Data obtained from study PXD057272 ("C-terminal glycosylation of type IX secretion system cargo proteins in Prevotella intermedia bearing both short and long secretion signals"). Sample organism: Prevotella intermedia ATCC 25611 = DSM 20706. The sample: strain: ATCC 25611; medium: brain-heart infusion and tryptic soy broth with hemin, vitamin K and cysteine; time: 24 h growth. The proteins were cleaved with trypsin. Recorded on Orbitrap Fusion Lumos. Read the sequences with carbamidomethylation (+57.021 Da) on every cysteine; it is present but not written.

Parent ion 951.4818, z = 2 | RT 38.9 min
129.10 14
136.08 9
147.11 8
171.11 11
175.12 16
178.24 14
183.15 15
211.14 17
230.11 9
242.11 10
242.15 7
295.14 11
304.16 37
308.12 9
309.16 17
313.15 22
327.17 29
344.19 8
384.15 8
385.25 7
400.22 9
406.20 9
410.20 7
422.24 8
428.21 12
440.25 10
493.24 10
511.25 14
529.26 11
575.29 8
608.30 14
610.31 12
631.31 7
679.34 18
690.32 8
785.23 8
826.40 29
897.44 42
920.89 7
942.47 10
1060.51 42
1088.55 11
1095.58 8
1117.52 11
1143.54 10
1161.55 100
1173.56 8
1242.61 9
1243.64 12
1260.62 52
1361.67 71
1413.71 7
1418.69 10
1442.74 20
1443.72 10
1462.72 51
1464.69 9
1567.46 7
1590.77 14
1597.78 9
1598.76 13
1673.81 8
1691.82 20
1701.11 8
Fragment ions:
175.12  y1 +R
406.20  y4 +SGS
608.30  y6 +TT
679.34  y7 +A
826.40  y8 +F
897.44  y9 +A
1060.51  y10 +Y
1161.55  y11 +T
1260.62  y12 +V
1361.67  y13 +T
1462.72  y14 +T
1590.77  y15 +Q
1691.82  y16 +T
211.14  b2 +IP
440.25  b4 +TQ
1143.54  y11-H2O
1242.61  y12-H2O
1673.81  y16-H2O
422.24  b4-H2O
183.15  a2
942.47  parent-H2O++
230.11  internal TQ
309.16  internal PTQ-H2O
327.17  internal PTQ
428.21  internal PTQT
529.26  internal PTQTT
136.08  immonium Y
Match: IPTQTTVTYAFATTSGSR
Estimated confidence: 99%
Modifications: none; Formula: C83H132N22O29; Calculated monoisotopic mass: 1900.9531 Da; Mass error: -2.1 ppm; Matched intensity: 62%; Measured neutral mass: 1900.949 Da